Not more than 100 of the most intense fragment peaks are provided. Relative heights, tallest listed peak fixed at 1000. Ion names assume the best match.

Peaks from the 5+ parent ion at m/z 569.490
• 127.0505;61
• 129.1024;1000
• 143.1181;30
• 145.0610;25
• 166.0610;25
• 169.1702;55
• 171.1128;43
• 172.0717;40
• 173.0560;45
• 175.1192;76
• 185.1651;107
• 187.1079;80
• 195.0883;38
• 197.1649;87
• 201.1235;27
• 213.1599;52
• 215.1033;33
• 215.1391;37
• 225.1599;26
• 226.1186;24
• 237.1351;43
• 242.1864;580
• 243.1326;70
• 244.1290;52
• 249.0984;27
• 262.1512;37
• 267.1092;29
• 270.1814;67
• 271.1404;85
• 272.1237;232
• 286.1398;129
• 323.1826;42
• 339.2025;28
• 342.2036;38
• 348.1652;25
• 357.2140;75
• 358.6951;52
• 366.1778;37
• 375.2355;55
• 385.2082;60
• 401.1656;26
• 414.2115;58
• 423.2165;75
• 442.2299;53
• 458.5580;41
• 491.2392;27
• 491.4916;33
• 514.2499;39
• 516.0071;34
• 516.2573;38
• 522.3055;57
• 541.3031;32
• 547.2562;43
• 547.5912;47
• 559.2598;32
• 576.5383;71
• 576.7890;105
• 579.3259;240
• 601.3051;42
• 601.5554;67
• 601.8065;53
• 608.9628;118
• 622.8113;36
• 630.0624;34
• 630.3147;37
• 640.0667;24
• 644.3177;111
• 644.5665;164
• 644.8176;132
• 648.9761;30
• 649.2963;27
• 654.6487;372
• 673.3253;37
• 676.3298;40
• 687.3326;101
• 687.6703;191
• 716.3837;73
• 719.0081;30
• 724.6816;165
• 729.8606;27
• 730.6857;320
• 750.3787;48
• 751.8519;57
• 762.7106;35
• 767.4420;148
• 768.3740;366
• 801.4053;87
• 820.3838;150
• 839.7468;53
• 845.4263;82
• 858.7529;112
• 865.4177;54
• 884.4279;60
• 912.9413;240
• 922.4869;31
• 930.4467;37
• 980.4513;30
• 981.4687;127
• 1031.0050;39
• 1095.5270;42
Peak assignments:
143.1181 → internal LG-CO
171.1128 → internal LG
175.1192 → y1
185.1651 → a2
195.0883 → internal HG
201.1235 → internal IS
213.1599 → b2
215.1391 → internal IE-CO
237.1351 → internal VH
242.1864 → a3
243.1326 → internal IE
244.1290 → internal D[Carbamidomethyl]V-CO
249.0984 → internal HE-H2O
262.1512 → y2
267.1092 → internal HE
270.1814 → b3
272.1237 → internal D[Carbamidomethyl]V
323.1826 → internal HGK
342.2036 → internal VIE
348.1652 → internal EVH-H2O
358.6951 → y6^2+
366.1778 → internal EVH
375.2355 → y3
385.2082 → internal D[Carbamidomethyl]VI
414.2115 → y7-H2O^2+
423.2165 → y7^2+
442.2299 → b4
458.5580 → y11^3+
514.2499 → internal D[Carbamidomethyl]VIE
522.3055 → y4
541.3031 → b5
547.2562 → y13^3+
547.5912 → y13^3+ M+1
579.3259 → y5
608.9628 → y15^3+
622.8113 → y10^2+
654.6487 → y16^3+
687.3326 → y11^2+
687.6703 → y17^3+
716.3837 → y6
730.6857 → y18^3+
751.8519 → y12^2+
768.3740 → y19^3+
801.4053 → y20^3+
820.3838 → y13^2+
845.4263 → y7
858.7529 → y21^3+
884.4279 → y14^2+
912.9413 → y15^2+
981.4687 → y16^2+
1031.0050 → y17^2+
1095.5270 → y18^2+
Best match: VLGD[Carbamidomethyl]VIEVHGKHEERQDEHGFISR (long shot); alternatively [Carbamidomethyl]-VLGDVIEVHGKHEERQDEHGFISR (long shot)

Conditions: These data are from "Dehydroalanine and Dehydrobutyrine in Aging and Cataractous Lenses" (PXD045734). Taxon: Homo sapiens. Sample details: material: lens fiber cells; extract: urea-insoluble fraction. The digest was prepared with trypsin. How were the spectra acquired? On Q Exactive, using HCD.